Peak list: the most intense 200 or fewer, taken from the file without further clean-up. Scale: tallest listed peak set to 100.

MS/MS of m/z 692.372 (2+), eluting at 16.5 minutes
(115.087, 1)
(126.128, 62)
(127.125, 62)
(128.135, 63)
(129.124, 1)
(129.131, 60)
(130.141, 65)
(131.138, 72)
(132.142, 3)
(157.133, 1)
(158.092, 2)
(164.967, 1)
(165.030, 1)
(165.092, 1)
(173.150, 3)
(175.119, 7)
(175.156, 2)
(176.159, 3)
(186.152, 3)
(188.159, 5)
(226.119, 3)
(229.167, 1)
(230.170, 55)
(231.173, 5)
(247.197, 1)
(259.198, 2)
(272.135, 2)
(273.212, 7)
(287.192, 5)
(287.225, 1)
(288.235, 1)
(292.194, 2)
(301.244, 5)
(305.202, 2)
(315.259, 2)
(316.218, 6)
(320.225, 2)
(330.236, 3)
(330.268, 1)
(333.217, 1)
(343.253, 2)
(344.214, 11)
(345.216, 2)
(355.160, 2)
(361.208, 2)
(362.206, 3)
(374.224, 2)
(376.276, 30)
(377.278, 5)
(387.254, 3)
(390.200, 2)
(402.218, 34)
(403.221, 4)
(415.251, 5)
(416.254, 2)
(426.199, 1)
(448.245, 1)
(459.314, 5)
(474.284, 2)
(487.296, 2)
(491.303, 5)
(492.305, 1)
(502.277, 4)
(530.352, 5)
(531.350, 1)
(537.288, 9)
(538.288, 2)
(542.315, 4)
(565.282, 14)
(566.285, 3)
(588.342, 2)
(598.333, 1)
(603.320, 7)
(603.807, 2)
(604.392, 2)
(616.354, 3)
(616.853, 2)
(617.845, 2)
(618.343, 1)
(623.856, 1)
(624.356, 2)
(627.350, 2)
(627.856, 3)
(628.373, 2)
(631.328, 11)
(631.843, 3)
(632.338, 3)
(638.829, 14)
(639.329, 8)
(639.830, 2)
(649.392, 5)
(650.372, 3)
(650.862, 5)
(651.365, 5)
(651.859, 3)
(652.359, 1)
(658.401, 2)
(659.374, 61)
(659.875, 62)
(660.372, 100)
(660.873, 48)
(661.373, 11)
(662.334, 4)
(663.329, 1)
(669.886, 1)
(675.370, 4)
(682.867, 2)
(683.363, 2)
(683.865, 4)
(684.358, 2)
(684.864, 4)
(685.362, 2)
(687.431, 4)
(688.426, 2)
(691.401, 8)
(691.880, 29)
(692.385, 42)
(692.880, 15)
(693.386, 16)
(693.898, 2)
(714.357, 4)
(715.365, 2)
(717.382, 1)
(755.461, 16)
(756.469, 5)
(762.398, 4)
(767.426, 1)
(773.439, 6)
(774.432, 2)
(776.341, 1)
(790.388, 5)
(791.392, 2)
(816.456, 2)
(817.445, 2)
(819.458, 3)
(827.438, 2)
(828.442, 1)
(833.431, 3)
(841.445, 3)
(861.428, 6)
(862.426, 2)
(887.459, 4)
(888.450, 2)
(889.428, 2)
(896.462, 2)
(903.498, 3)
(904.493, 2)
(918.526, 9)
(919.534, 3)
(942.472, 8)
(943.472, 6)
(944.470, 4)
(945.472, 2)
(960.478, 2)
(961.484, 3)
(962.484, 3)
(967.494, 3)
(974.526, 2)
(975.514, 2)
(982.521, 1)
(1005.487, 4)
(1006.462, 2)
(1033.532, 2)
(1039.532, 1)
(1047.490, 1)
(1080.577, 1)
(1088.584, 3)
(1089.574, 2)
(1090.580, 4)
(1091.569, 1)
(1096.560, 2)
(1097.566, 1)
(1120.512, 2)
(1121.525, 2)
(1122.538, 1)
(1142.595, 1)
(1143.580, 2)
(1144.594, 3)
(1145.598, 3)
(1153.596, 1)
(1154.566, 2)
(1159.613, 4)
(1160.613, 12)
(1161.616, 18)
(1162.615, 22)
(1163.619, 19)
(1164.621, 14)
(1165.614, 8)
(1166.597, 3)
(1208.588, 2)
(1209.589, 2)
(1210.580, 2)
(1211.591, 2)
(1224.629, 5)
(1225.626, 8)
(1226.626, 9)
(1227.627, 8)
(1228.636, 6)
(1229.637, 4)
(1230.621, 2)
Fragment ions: [(376.276, "y1"), (819.458, "y5"), (982.521, "y6"), (287.192, "b1"), (402.218, "b2"), (565.282, "b3"), (662.334, "b4"), (790.388, "b5"), (861.428, "b6"), (459.314, "y2-CH4SO"), (530.352, "y3-CH4SO"), (755.461, "y5-CH4SO"), (918.526, "y6-CH4SO"), (944.470, "b7-CH4SO"), (259.198, "a1"), (374.224, "a2"), (537.288, "a3"), (762.398, "a5"), (833.431, "a6"), (660.372, "prec-CH4SO 2+"), (230.170, "cleaved tag"), (126.128, "reporter ion"), (127.125, "reporter ion"), (128.135, "reporter ion"), (129.124, "reporter ion"), (129.131, "reporter ion"), (130.141, "reporter ion"), (131.138, "reporter ion"), (132.142, "reporter ion M+1"), (231.173, "cleaved tag M+1"), (377.278, "y1 M+1"), (403.221, "b2 M+1"), (538.288, "a3 M+1"), (566.285, "b3 M+1"), (660.873, "prec-CH4SO 2+ M+1"), (661.373, "prec-CH4SO 2+ M+2"), (756.469, "y5-CH4SO M+1"), (791.392, "b5 M+1"), (862.426, "b6 M+1"), (919.534, "y6-CH4SO M+1"), (945.472, "b7-CH4SO M+1")]
Proposed peptide: [+229.1629]-GDYPQAM[+15.9949]K[+229.1629] 0.99
Modified residues: a TMT 6/10/11-plex tag on the N-terminus, oxidation on M7 and a TMT 6/10/11-plex tag on K8
Molecular formula: C55[13C]8H100N12[15N]2O18S
Calculated monoisotopic mass: 1382.7270 Da
Protein's organism: Homo sapiens
Neutral mass: 1382.729 Da

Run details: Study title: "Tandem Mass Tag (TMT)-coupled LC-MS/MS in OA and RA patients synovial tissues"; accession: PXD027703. The origin of the sample is Homo sapiens. Sample conditions: run type: fraction series; material: synovial tissue; mixed groups: rheumatoid arthritis pools and osteoarthritis pools; extract: high pH reversed-phase peptide fraction. The sample was digested using trypsin. These are HCD spectra acquired on Q Exactive.